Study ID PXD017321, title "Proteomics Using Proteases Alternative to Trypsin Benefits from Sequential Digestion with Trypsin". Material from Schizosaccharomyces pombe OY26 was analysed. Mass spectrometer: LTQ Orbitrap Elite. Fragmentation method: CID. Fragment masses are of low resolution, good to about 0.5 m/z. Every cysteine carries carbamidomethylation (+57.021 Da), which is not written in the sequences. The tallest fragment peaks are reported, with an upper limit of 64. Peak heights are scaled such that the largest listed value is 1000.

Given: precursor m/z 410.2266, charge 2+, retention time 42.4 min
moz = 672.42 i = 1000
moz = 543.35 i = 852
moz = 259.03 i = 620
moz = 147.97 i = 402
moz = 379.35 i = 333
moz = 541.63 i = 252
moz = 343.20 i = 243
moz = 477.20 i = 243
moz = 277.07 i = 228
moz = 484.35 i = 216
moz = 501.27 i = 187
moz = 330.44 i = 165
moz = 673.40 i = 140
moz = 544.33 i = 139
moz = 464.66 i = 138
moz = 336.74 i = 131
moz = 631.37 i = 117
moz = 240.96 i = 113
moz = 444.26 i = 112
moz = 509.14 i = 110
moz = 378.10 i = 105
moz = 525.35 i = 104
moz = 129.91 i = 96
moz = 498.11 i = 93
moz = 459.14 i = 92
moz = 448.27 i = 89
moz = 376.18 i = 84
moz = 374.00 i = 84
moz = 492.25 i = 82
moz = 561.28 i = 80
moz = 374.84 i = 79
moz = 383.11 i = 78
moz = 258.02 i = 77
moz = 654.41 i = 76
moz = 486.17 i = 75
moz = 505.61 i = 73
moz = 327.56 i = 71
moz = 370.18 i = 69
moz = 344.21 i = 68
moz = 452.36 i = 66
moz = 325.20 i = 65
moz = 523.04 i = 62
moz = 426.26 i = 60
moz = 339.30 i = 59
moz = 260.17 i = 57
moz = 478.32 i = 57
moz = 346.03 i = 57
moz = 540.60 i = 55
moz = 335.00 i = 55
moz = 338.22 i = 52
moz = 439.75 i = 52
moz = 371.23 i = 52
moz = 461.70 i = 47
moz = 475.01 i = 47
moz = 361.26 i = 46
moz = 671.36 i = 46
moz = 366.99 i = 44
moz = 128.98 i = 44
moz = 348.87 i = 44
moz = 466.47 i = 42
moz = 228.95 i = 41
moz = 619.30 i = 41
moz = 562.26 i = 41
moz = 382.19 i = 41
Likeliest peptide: KTITVEE
Match confidence: near certain
Modifications: none
Theoretical neutral mass: 818.4385 Da
Precursor error: +0.1 ppm
Explained intensity: 53%
Cleavages seen: 4 of 6
Taxon: Schizosaccharomyces pombe
Precursor neutral mass: 818.439 Da
Fragment matches: 147.97: y1; 259.03: y2-H2O; 277.07: y2; 325.20: b3-H2O; 343.20: b3; 376.18: y3; 426.26: b4-H2O; 444.26: b4; 459.14: y4-H2O; 477.20: y4; 478.32: y4 M+1; 525.35: b5-H2O; 543.35: b5; 544.33: b5 M+1; 654.41: b6-H2O; 672.42: b6; 673.40: b6 M+1